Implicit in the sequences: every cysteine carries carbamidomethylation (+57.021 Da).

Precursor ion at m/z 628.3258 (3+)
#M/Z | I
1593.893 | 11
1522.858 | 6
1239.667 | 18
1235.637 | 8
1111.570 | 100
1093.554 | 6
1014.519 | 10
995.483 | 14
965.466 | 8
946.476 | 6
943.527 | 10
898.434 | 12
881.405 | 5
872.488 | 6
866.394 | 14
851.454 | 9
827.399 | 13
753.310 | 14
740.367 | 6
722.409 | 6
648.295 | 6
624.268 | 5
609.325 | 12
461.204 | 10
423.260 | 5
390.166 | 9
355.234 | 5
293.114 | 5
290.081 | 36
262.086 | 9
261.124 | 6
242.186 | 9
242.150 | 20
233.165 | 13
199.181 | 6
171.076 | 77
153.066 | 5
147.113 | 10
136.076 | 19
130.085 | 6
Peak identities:
| m/z | ion |
|---|---|
| 147.113 | y1 |
| 722.409 | y6 |
| 851.454 | y7 |
| 1014.519 | y8 |
| 1111.570 | y9 |
| 1239.667 | y10 |
| 1522.858 | y13 |
| 1593.893 | y14 |
| 290.081 | b2 |
| 130.085 | y1-NH3 |
| 1093.554 | y9-H2O |
| 262.086 | a2 |
| 242.150 | internal-AGL |
| 242.186 | internal-LK |
| 261.124 | internal-PY |
| 293.114 | internal-YE |
| 355.234 | internal-AGLL |
| 390.166 | internal-PYE |
| 461.204 | internal-PYEA |
| 624.268 | internal-PYEAY |
| 753.310 | internal-PYEAYE |
| 136.076 | Y immonium |
Best hit: [Carbamyl]-DMAGLLKPYEAYELVK (moderate)
Measured neutral mass: 1881.956 Da

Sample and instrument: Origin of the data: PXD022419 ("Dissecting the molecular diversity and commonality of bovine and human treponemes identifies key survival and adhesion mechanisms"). Experimental condition: organism: Treponema phagedenis; material: cell pellet. The proteins had been digested by trypsin. The measurements were made on Q Exactive.